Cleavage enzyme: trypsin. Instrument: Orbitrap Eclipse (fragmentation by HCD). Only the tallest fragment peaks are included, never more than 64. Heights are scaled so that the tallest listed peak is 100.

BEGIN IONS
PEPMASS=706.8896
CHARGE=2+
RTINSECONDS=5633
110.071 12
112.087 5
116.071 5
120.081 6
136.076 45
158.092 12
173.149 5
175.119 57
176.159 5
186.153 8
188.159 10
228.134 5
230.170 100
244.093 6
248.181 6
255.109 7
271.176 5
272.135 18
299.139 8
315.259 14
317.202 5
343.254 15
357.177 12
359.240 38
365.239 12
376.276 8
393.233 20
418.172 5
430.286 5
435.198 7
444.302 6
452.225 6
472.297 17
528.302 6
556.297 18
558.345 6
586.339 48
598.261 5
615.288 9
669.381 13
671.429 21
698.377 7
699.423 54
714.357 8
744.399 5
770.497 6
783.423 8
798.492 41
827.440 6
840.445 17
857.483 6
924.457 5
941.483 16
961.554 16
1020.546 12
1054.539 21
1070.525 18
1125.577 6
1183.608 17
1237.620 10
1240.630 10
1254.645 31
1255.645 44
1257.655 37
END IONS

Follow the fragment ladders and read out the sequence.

Precursor: m/z 706.8896; charge: 2+; neutral mass: 1411.765 Da.

y series, read from the C-terminus, beginning at water plus a proton (19.018):
y1 175.119: +156.101 = R
y3 359.240: +184.121 = possibly A + L/I
y ion 744.399: +385.159 = a stretch that the mass alone does not identify
y ion 857.483: +113.084 = L/I
y ion 1020.546: +163.063 = Y
Remaining mass between the last y ion and MH+: 392.23 = Y with the terminal +229.16

b ions, from the N-terminus, starting at a proton (1.007):
b1 393.233: +392.226 = Y with the terminal +229.16
b2 556.297: +163.064 = Y
b3 669.381: +113.084 = L/I
b4 783.423: +114.042 = N
b5 840.445: +57.022 = G
b7 1054.539: +214.094 = possibly D + V
b8 1125.577: +71.038 = A
Going from the last b ion to the whole peptide (MH+ minus water): 269.18 = possibly L/I + R

Between the cleavages of b 1125.577 and y 175.119, by the precursor mass: 113.08 = L/I

These steps get as far as [+229.1629]-YYLNG(214.094 Da)ALR, leaving the gaps open. Read L as L or I.

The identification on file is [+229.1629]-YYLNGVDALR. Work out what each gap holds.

- VD: calculated 214.095, observed 214.094
The whole peptide comes to 1411.766 Da, against 1411.765 measured.

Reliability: 98%
Matched peaks:
175.119	y1+ +R
359.240	y3+ +AL
744.399	y7+
857.483	y8+ +L
1020.546	y9+ +Y
393.233	b1+ +[+229.1629]-Y
556.297	b2+ +Y
669.381	b3+ +L
783.423	b4+ +N
840.445	b5+ +G
1054.539	b7+ +VD
1125.577	b8+ +A
158.092	y1-NH3+
271.176	y2-NH3+
365.239	a1+
528.302	a2+
698.377	precursor-NH3++
112.087	Imm-R-NH3
136.076	Imm-Y
230.170	whole tag
Further peaks fit a co-eluting peptide: [+229.1629]-LENLVYYNR (2+, m/z 706.89): y3+ 452.225, b2+ 472.297, b3+ 586.339, y4+ 615.288, b4+ 699.423, y5+ 714.357, b5+ 798.492, y6+ 827.440, y7+ 941.483, b6+ 961.554, y8+ 1070.525